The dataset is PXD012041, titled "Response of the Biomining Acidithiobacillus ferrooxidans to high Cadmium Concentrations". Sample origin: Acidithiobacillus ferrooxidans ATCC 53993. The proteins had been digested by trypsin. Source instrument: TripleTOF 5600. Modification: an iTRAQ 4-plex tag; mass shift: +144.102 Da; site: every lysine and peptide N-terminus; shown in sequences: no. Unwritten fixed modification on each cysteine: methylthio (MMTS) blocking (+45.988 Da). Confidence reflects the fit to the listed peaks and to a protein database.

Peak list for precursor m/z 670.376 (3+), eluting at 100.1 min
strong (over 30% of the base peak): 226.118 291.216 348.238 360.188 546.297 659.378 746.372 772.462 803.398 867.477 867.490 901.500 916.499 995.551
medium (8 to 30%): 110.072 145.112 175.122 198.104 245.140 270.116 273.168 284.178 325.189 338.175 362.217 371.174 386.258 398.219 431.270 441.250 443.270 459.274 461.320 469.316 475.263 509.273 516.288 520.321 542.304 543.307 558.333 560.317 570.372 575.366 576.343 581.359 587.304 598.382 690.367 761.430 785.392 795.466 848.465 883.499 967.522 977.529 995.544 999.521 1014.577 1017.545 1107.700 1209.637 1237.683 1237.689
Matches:
  RPVTPGDQLELIANVSR: confident, 99%
Mods: only the fixed ones
Protein: 3-hydroxyacyl-[acyl-carrier-protein] dehydratase FabZ (fabZ, A0A2W1KIX4)
Organism: Acidithiobacillus ferrooxidans
Measured neutral mass: 2008.106 Da
Annotated peaks:
ion	m/z
b7+	867.477
y5+	546.297
y8+	901.500
y7+	772.462
y6+	659.378
b8+	995.544
y8-H2O+	883.499
b8-H2O+	977.529
y9+	1014.577
b4+	598.382
y4+	475.263
b10+	1237.683
b4-NH3+	581.359
y1+	175.122